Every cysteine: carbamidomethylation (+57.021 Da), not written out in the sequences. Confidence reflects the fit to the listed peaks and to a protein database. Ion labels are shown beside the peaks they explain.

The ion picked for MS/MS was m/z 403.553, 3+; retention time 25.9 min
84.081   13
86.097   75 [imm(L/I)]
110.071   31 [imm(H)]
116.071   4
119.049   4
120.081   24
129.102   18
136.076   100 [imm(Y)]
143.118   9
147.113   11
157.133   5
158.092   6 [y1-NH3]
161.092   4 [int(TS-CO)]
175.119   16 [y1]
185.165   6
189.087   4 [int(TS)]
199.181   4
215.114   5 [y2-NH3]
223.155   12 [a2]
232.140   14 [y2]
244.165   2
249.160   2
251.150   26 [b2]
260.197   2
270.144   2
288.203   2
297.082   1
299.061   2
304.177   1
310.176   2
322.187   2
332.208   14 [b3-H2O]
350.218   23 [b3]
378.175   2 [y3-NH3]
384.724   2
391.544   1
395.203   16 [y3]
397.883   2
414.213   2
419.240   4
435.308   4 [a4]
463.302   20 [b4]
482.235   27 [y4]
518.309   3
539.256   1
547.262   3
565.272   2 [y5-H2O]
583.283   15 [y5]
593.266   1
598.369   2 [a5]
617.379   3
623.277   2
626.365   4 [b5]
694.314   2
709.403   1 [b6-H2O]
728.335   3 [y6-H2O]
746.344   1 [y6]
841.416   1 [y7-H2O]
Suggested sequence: HLVIYTSYGR
Chance of being right: 99%
Alternative assignments: nothing close
Calculated mass: 1207.6350 Da; Share of listed intensity explained: 75%; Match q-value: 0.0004; Neutral mass: 1207.637 Da

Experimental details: This one is from Capra hircus. Experimental condition: material: rumen fluid. Proteins were subjected to digestion with trypsin. Recorded on Q Exactive HF.